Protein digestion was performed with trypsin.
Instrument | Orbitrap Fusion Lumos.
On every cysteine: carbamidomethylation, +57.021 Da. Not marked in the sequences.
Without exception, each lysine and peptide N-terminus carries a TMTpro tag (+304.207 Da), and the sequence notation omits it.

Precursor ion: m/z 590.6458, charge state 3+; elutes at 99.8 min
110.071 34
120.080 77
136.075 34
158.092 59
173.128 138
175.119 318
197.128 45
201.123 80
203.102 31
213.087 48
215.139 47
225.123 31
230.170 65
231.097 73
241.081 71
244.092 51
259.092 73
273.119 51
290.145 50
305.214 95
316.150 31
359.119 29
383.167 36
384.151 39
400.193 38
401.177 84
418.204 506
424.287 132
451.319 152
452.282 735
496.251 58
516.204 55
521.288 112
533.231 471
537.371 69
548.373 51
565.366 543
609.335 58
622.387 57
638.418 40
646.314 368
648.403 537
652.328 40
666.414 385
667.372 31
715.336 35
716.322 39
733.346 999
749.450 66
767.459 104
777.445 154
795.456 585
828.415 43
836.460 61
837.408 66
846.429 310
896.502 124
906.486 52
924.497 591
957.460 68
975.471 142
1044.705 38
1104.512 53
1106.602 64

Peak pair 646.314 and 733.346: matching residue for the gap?
Here the gap is 87.032, a match for serine (S) with its residue mass of 87.032.

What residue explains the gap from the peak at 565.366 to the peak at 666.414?
For a gap of 101.048, the match is threonine (T), with residue mass 101.048.

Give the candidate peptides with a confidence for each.
FLTEELSLDQDR
Confidence: very high, 99%

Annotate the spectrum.
733.35: y(6)
452.28: b(1)
924.50: b(5)
795.46: b(4)
565.37: b(2)
648.40: b(3)-H2O
418.20: y(3)
533.23: y(4)
666.41: b(3)
646.31: y(5)
175.12: y(1)
846.43: y(7)
777.45: b(4)-H2O
975.47: y(8)
173.13: int. LS-CO
424.29: a(1)
896.50: a(5)
767.46: a(4)
305.21: tag ion
401.18: y(3)-NH3
201.12: int. LS
120.08: F immonium
259.09: int. EE
231.10: int. TE
241.08: int. EE-H2O
537.37: a(2)
957.46: y(8)-H2O
1106.60: b(7)-H2O
158.09: y(1)-NH3
516.20: y(4)-NH3
1104.51: y(9)
906.49: b(5)-H2O
273.12: y(2)-NH3
244.09: int. DQ
290.15: y(2)
213.09: int. TE-H2O
215.14: int. LT
197.13: int. LT-H2O
828.42: y(7)-H2O
638.42: a(3)
716.32: y(6)-NH3
400.19: y(3)-H2O
715.34: y(6)-H2O
316.15: int. SLD
203.10: int. TE-CO
359.12: int. DQD

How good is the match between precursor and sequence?
The calculated value is m/z 590.6462, and the resulting error is -0.7 ppm.

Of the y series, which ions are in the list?
y1, y2, y3, y4, y5, y6, y7, y8 and y9.